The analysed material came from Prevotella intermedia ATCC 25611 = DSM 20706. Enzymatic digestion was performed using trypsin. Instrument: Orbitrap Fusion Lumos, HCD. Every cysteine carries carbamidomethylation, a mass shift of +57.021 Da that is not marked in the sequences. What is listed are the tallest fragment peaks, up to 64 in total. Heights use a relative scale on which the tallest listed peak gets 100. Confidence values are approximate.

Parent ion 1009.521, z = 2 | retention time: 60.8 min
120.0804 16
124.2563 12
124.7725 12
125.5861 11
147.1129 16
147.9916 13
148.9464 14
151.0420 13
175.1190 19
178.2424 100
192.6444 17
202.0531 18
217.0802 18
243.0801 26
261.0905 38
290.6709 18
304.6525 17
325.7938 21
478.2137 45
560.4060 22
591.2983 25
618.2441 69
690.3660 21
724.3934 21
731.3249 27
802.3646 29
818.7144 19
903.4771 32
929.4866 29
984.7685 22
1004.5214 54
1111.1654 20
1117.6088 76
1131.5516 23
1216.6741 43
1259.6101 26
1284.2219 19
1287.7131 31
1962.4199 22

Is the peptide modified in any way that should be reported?
Yes: acetylation on the N-terminus and oxidation on M2.

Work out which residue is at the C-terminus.
K = lysine.

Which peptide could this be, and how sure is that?
1) [Acetyl]-AM[Oxidation]LEDIAVLTGGVVISEDK	0.85
2) anything else	0.15

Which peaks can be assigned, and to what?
[(147.11, "y1"), (217.08, "internal SE"), (243.08, "b2-H2O"), (261.09, "b2"), (478.21, "y4"), (591.30, "y5"), (618.24, "b5"), (690.37, "y6"), (731.32, "b6"), (802.36, "b7"), (903.48, "y9"), (1004.52, "y10"), (1117.61, "y11"), (1216.67, "y12"), (1287.71, "y13")]

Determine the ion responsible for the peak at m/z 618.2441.
You are looking at b5 at m/z 618.2441, which corresponds to the first 5 residues (AMLED), charge 1+.

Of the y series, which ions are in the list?
y1, y4, y5, y6, y9, y10, y11, y12 and y13.

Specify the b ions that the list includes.
b2, b5, b6 and b7.

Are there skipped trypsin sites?
It has none.